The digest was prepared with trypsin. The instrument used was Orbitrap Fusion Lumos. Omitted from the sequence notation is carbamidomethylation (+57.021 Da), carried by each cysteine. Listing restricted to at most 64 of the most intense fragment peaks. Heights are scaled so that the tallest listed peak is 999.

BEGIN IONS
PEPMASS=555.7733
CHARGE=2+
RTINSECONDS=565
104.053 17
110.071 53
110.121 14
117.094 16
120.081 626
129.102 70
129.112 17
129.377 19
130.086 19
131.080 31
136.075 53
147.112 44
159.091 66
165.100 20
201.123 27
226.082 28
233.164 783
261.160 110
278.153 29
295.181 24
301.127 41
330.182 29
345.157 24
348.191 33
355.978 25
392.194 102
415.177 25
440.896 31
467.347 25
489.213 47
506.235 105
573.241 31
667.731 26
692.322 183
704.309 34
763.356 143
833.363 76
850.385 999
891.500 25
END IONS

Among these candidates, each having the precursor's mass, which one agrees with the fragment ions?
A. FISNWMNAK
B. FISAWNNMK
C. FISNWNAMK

Option: B; peptide: FISAWNNMK.

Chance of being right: 0.99
Ions assigned: {"104.053": "M immonium", "120.081": "F immonium", "129.102": "y1-H2O", "130.086": "y1-NH3", "147.112": "y1", "159.091": "W immonium", "201.123": "internal IS", "233.164": "a2", "261.160": "b2", "278.153": "y2", "301.127": "internal WN", "330.182": "b3-H2O", "345.157": "internal SAW", "348.191": "b3", "392.194": "y3", "489.213": "y4-NH3", "506.235": "y4", "692.322": "y5", "763.356": "y6", "833.363": "y7-NH3", "850.385": "y7"}